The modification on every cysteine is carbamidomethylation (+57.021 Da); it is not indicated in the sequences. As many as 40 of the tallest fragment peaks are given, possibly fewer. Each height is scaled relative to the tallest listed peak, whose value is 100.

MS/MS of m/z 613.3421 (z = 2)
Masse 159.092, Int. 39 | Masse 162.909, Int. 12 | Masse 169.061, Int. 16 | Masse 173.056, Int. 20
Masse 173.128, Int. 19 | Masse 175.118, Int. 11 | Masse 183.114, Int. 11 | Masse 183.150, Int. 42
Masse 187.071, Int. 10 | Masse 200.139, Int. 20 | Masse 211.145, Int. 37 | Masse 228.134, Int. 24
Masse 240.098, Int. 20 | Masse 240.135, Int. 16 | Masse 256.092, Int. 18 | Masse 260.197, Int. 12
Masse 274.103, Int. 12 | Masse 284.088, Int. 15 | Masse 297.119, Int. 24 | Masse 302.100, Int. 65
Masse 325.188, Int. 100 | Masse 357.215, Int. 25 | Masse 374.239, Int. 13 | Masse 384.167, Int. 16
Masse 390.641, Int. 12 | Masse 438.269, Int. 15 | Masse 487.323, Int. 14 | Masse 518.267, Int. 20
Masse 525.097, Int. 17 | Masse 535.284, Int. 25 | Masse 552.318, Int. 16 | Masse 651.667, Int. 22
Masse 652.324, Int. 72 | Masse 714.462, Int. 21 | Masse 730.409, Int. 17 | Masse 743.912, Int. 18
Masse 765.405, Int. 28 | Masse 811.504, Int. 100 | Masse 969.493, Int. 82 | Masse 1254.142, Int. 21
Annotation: y2 +IK = 260.197, y3 +N = 374.239, y4 +I = 487.323, y6 +LN = 714.462, y7 +P = 811.504, b2 +[Acetyl]-SG = 187.071, b3 +D = 302.100, y3-17 = 357.215, b2-18 = 169.061, b3-18 = 284.088, a3 = 274.103, internal PLN = 325.188, internal LPLN = 438.269, internal PLNIN = 552.318
Interpretation: [Acetyl]-SGDLPLNINIK
How sure: secure
Other contenders: none
PTMs: acetylation on the N-terminus
Theoretical neutral mass: 1224.6714 Da
Mass error: -1.4 ppm
Intensity explained: 40%
Cleavages seen: 7 of 10
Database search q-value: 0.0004
Precursor neutral mass: 1224.670 Da
Order taken from the database: S1-G2, L6-N7, I10-K11

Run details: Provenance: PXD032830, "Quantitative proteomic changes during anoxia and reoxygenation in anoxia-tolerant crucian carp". The sample: organism: Carassius carassius. The digest was prepared with trypsin. Instrument | Q Exactive.